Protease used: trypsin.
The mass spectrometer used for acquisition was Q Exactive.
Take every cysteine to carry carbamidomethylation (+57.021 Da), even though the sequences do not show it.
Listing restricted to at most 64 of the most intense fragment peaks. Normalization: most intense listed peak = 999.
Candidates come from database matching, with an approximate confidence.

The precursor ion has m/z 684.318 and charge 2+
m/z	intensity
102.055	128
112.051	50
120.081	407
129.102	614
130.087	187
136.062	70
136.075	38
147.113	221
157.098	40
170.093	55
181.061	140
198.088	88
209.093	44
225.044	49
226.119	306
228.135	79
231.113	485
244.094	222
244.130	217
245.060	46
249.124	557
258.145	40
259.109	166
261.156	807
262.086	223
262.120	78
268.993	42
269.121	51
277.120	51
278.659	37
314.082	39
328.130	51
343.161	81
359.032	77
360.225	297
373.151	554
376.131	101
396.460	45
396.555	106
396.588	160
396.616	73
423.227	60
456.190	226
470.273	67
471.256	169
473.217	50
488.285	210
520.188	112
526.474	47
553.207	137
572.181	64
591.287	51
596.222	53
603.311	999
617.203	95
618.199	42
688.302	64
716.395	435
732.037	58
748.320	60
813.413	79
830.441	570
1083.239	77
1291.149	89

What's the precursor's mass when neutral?
1366.621 Da, where the mass equals 2 times (m/z − 1.00728).

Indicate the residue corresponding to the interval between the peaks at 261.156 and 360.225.
gap=99.069; residue=valine (V); residue mass=99.068

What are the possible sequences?
EFNM[+15.9949]NIDQVNK
How sure: near certain
Next best: n/a

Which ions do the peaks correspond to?
a_1+ 102.055, Imm-F 120.081, y_1-H2O+ 129.102, y_1-NH3+ 130.087, y_1+ 147.113, internal NI 228.135, internal DQ 244.094, y_2-NH3+ 244.130, a_2+ 249.124, b_2-H2O+ 259.109, y_2+ 261.156, internal NM[+15.9949] 262.086, internal FN 262.120, b_2+ 277.120, internal NID 343.161, y_3+ 360.225, b_3-H2O+ 373.151, internal NM[+15.9949]N 376.131, y_4-H2O+ 470.273, y_4-NH3+ 471.256, y_4+ 488.285, b_4-H2O+ 520.188, y_5+ 603.311, y_6+ 716.395, y_7-NH3+ 813.413, y_7+ 830.441

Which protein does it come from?
TRAP transporter substrate-binding protein DctP (FUT82_07170, A0AAE6ITT1, Treponema phagedenis), residues 311 to 321; the same sequence is also encoded elsewhere (other genes: 1).

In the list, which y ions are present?
y1, y2, y3, y4, y5, y6 and y7.

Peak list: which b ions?
b2.

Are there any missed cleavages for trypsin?
Count: 0.